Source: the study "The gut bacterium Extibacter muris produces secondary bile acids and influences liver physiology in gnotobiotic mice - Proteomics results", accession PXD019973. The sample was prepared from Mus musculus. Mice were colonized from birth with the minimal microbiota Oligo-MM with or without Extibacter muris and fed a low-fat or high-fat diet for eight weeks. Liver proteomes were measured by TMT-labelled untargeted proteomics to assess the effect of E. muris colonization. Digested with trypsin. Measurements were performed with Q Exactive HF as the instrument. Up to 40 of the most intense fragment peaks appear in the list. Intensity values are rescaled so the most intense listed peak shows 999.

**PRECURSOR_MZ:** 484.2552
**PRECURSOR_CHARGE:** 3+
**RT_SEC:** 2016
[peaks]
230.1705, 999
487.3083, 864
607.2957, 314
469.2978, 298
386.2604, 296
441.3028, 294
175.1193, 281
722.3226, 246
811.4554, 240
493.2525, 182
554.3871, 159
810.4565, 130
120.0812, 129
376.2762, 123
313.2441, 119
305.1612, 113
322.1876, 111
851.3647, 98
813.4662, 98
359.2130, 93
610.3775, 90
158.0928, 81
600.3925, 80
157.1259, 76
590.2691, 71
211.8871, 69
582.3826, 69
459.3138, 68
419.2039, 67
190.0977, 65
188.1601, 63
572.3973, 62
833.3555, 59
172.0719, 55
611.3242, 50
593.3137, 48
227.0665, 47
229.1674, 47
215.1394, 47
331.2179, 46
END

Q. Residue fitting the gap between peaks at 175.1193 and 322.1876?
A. With a residue mass of 147.0684, phenylalanine (F) matches the gap of 147.0683.

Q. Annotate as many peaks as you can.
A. {"y1": 175.1193, "y2": 322.1876, "y4": 493.2525, "y5": 607.2957, "y6": 722.3226, "y7": 851.3647, "b2": 487.3083, "b3": 600.3925, "y1-NH3": 158.0928, "y2-NH3": 305.1612, "y3-NH3": 419.2039, "y5-NH3": 590.2691, "y7-H2O": 833.3555, "b2-H2O": 469.2978, "b3-H2O": 582.3826, "a2": 459.3138, "a3": 572.3973, "internal-NG": 172.0719, "F immonium": 120.0812, "intact tag": 230.1705}

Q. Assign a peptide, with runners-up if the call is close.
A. {"EK(tmt)IEDNGNFR": "99%"}

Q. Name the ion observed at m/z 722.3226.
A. The peak at m/z 722.3226 is the ion y6, which here means the last 6 residues (DNGNFR), charge 1+.

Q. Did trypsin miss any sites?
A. Missed after K2; count 1.